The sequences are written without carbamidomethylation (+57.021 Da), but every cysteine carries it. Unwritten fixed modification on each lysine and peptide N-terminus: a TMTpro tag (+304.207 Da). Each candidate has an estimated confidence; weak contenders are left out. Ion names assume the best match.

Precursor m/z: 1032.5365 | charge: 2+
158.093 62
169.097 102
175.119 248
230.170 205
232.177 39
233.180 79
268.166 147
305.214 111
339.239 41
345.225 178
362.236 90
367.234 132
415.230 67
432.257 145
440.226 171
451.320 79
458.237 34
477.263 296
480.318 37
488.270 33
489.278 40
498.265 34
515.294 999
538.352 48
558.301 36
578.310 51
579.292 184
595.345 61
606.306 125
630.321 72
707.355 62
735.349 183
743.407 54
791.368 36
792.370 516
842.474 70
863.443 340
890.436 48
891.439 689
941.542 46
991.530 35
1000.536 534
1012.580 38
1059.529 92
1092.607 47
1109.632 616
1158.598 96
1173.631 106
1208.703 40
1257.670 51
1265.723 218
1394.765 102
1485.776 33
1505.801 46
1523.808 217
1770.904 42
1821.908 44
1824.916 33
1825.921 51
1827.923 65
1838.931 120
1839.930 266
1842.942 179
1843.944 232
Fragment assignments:
158.09	y1-17
175.12	y1
268.17	internal VPA
305.21	intact tag
345.23	y3
362.24	b1
367.23	internal VPAV
415.23	y4-17
432.26	y4
477.26	b2
480.32	internal PAVVI
515.29	y5-64
578.31	a3
579.29	y5
595.35	internal PAVVID
606.31	b3
630.32	y6-64
707.36	a4
735.35	b4
743.41	y7-64
792.37	b5
842.47	y8-64
863.44	a6
891.44	b6
941.54	y9-64
1000.54	parent-64(2+)
1012.58	y10-64
1059.53	b8
1109.63	y11-64
1158.60	b9
1173.63	y11
1208.70	y12-64
1257.67	b10
1265.72	y13-64
1394.77	y14-64
1485.78	b12
1523.81	y15-64
Interpretation: GDEEGVPAVVIDM(ox)SGLR [0.99]
Chemical formula: C81[13C]7H147N21[15N]2O31S | Share of listed intensity explained: 76% | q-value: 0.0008 | Species: Homo sapiens | Measured neutral mass: 2063.058 Da | Residues whose order the peaks leave open: P7-A8, I11-D12, G15-L16

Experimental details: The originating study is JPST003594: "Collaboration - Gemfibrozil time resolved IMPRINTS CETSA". Sample from Homo sapiens. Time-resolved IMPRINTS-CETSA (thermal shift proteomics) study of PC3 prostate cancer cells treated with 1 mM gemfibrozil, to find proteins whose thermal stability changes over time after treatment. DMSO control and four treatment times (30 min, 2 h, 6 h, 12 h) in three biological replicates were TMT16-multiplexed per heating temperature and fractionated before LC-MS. Sample conditions: strain: PC3; fraction: 5. Digested with trypsin. The instrument was Q Exactive, and the fragmentation method was HCD.